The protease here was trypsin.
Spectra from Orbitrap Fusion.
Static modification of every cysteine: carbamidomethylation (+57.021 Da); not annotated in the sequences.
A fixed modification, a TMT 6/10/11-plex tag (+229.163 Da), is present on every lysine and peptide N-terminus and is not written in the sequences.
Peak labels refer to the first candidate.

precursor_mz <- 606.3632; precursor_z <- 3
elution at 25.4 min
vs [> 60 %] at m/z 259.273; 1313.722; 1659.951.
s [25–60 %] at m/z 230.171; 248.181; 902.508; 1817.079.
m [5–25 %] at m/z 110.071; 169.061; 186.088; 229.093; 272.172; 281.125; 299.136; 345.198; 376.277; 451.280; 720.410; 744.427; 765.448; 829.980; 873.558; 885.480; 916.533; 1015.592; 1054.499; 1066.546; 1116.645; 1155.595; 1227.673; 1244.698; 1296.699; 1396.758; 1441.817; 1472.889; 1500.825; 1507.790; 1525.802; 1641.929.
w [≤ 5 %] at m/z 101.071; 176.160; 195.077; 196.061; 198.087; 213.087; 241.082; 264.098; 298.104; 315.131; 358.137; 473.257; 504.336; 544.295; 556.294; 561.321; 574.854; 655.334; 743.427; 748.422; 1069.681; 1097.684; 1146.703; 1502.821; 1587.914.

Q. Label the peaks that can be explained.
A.
1817.079 precursor
230.171 cleaved tag
916.533 y6
376.277 y1
720.410 y4
451.280 b4++
1441.817 b9
345.198 b1
1472.889 y9
504.336 y2
101.071 imm. Q
1069.681 a6
544.295 b3
1097.684 b6
473.257 b2

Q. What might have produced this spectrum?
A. DQAKPVSEQK (secure)

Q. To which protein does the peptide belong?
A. Dihydrolipoyllysine-residue acetyltransferase component of acetoin cleaving system (acoC, O31550), residues 161 to 170.